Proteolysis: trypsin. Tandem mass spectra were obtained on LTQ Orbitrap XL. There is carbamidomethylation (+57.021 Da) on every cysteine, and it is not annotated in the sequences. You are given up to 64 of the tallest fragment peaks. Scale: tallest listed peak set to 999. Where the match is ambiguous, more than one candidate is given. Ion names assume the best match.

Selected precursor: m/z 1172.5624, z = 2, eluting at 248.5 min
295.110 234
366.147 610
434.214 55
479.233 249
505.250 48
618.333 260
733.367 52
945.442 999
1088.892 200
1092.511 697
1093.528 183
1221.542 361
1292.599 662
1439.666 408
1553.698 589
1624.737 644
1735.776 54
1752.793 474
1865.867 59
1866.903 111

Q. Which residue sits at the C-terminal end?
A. R = arginine.

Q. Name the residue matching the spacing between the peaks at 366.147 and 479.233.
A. The gap equals 113.086 and corresponds to leucine or isoleucine (L/I), which has a residue mass of 113.084.

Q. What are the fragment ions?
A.
434.214: y3
505.250: y4
618.333: y5
733.367: y6
945.442: y8
1092.511: y9
1221.542: y10
1292.599: y11
1439.666: y12
1553.698: y13
1624.737: y14
1752.793: y15
1865.867: y16
295.110: b2
366.147: b3
479.233: b4
1735.776: y15-NH3

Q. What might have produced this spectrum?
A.
1. YMALLQANFAEFPDDLAQMR - 99%

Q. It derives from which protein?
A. 2-oxoadipate dioxygenase/decarboxylase (hglS, Q88CC1), residues 333 to 352.

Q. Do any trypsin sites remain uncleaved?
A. The peptide contains none.

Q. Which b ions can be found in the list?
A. b2, b3 and b4.